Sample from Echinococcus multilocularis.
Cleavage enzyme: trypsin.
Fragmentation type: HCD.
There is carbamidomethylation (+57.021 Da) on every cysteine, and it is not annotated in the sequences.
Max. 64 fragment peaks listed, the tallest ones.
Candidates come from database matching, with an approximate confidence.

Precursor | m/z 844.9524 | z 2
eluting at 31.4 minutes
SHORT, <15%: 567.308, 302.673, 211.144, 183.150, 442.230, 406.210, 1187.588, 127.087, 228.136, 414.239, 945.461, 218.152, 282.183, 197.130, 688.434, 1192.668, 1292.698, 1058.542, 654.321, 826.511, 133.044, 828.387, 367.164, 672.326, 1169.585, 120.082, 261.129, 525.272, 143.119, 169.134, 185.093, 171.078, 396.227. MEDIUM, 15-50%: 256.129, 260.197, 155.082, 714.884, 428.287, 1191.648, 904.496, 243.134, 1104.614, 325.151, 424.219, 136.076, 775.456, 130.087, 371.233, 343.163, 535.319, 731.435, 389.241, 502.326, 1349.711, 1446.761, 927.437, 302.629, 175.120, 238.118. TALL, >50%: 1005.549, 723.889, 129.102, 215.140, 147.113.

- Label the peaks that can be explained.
  127.09 int PG-CO
129.10 y1-H2O
130.09 y1-NH3
147.11 y1
155.08 int PG
215.14 a2
238.12 int PGT-H2O
243.13 b2
256.13 int PGT
260.20 y2
343.16 int PGTS
371.23 y3-H2O
389.24 y3
442.23 int PGTSV
502.33 y4
714.88 y14-H2O++
723.89 y14++
775.46 y7
904.50 y8
1005.55 y9
1104.61 y10
1187.59 b12
1191.65 y11
1292.70 y12
1349.71 y13
1446.76 y14

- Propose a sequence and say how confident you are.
  1. LEPGTSVTESSVIEIK [near certain]

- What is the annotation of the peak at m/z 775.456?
  mz=775.456; ion=y7; description=the last 7 residues (SSVIEIK), charge 1+

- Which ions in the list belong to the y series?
  y1, y2, y3, y4, y7, y8, y9, y10, y11, y12, y13 and y14.